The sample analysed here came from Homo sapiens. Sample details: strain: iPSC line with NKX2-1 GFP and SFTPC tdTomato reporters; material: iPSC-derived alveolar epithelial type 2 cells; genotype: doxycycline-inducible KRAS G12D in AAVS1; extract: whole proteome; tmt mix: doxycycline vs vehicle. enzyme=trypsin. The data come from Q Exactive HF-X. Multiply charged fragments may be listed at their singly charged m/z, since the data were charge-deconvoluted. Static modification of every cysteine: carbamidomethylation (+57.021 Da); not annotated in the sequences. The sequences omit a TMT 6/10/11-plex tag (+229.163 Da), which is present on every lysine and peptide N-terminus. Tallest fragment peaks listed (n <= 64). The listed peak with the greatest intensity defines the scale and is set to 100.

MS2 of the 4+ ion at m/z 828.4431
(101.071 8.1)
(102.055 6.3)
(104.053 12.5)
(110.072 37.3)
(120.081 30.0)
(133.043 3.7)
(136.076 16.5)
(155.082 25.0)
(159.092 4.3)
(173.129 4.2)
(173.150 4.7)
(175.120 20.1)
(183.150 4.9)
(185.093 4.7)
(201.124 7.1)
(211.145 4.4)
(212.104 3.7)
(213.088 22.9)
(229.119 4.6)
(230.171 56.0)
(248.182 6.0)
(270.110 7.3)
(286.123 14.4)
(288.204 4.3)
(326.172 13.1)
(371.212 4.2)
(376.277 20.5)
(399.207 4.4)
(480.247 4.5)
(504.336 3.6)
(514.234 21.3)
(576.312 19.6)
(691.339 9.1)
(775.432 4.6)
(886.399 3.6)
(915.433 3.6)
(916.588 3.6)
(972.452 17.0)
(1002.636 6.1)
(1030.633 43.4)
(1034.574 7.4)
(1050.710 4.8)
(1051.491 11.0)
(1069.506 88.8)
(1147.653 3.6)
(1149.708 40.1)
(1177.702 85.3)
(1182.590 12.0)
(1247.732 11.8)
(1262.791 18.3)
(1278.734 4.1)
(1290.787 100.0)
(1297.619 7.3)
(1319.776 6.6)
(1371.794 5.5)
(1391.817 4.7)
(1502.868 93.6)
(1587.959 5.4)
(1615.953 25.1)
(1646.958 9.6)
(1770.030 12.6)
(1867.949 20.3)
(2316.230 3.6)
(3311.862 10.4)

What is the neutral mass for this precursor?
The value is 3309.743 Da, the product of (m/z − 1.00728) and 4.

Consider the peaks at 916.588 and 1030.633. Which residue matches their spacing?
Observed difference: 114.045. Matching residue: asparagine (N). Residue mass: 114.043.

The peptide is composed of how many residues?
Length: 26 residues.

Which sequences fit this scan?
EKLSNFLPDLPGMIDLPGSHDNSSLR, probability 99%

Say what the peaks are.
ion	m/z
y1+	175.120
y2+	288.204
y5+	576.312
y6+	691.339
y8+	915.433
y9+	972.452
y10+	1069.506
y11+	1182.590
y12+	1297.619
b4+	916.588
b5+	1030.633
b6+	1177.702
b7+	1290.787
b9+	1502.868
b10+	1615.953
b12+	1770.030
y10-H2O+	1051.491
a5+	1002.636
a6+	1149.708
a7+	1262.791
a10+	1587.959
internal-PG	155.082
internal-LS-CO	173.129
internal-LP-CO	183.150
internal-PD-CO	185.093
internal-LS	201.124
internal-LP	211.145
internal-PD	213.088
internal-DL	229.119
internal-PGM	286.123
internal-LPD	326.172
internal-LPGM	399.207
internal-PDLPG	480.247
internal-PGMID	514.234
Imm-E	102.055
Imm-M	104.053
Imm-H	110.072
Imm-F	120.081
intact tag	230.171

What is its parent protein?
Mediator of RNA polymerase II transcription subunit 19 (MED19, A0JLT2), residues 103 to 128.

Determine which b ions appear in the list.
b4, b5, b6, b7, b9, b10 and b12.